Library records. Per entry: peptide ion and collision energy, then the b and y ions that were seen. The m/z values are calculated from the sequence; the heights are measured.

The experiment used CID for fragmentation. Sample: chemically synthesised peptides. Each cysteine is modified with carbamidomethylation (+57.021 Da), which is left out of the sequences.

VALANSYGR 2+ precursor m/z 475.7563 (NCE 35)
171.113 340 b(2)
175.119 30 y(1)
232.140 130 y(2)
284.197 380 b(3)
298.643 30 y(5)(2+)
355.234 270 b(4)
390.704 999 y(7)(2+)
395.204 210 y(3)
426.222 100 y(8)(2+)
469.277 80 b(5)
482.236 200 y(4)
556.309 50 b(6)
596.279 729 y(5)
667.316 749 y(6)
719.372 20 b(7)
776.394 20 b(8)
780.400 809 y(7)
851.437 90 y(8)

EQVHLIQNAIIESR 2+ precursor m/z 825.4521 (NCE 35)
258.108 20 b(2)
262.151 90 y(2)
357.177 40 b(3)
391.194 150 y(3)
424.735 20 b(7)(2+)
465.754 20 y(8)(2+)
494.236 170 b(4)
504.278 230 y(4)
573.817 50 b(10)(2+)
607.320 360 b(5)
617.362 130 y(5)
630.359 20 b(11)(2+)
647.367 709 y(11)(2+)
688.399 200 y(6)
694.880 50 b(12)(2+)
696.902 370 y(12)(2+)
720.404 300 b(6)
738.396 20 b(13)(2+)
760.931 120 y(13)(2+)
802.442 370 y(7)
848.462 100 b(7)
930.500 759 y(8)
962.505 70 b(8)
1033.542 90 b(9)
1043.584 999 y(9)
1146.627 170 b(10)
1156.668 559 y(10)
1259.711 150 b(11)
1293.727 220 y(11)
1388.753 90 b(12)
1392.796 20 y(12)
1475.785 40 b(13)

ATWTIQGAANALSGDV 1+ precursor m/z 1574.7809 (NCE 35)
490.251 30 y(5)
573.303 40 b(5)
675.331 20 y(7)
701.362 40 b(6)
746.368 40 y(8)
758.383 30 b(7)
817.405 30 y(9)
829.420 170 b(8)
874.427 320 y(10)
900.457 170 b(9)
1002.485 320 y(11)
1014.500 160 b(10)
1085.537 999 b(11)
1115.569 150 y(12)
1198.621 599 b(12)
1216.617 80 y(13)
1285.654 390 b(13)
1342.675 90 b(14)
1402.696 170 y(14)
1457.702 639 b(15)
1503.744 30 y(15)